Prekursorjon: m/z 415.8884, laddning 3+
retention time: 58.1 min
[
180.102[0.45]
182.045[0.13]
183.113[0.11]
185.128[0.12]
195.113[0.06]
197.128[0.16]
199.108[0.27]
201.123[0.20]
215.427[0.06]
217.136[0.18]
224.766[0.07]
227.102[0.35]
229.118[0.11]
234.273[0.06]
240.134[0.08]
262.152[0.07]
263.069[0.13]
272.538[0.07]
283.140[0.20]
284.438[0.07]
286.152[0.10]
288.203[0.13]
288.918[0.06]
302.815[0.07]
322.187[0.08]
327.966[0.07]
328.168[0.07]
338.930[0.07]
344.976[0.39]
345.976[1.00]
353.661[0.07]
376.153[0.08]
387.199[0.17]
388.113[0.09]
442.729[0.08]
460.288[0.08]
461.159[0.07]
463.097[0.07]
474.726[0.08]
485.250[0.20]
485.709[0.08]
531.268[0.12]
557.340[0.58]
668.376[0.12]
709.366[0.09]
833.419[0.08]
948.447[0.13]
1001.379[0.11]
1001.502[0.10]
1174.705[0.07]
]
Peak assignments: y4 = 460.288 | y5 = 557.340 | y7 = 833.419 | y8 = 948.447 | y8²⁺ = 474.726 | y9²⁺ = 531.268 | b2 = 185.128 | y6-H2O = 668.376 | y8-CH4SO²⁺ = 442.729
First choice: ALLDM[Oxidation]EPGQKK
Confidence in the match: high, 99%
PTMs: oxidation on M5; Calculated mass: 1244.6435 Da; Mass error: -0.1 ppm; Share of listed intensity explained: 19%; Cleavages seen: 5 of 10; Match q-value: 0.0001; Source protein: Peptidyl-prolyl cis-trans isomerase (CT1896, Q8KB93); Taxon: Chlorobaculum tepidum; Measured neutral mass: 1244.643 Da; Residues the ladder does not order: A1-L2, M5-E6, G8-K11

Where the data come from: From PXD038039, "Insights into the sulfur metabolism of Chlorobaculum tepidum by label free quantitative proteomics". The sample under study is from Chlorobaculum tepidum TLS. Experimental condition: material: whole cell lysate; time: 20 hours post incubation. The digestion used trypsin. Dissociation method: HCD.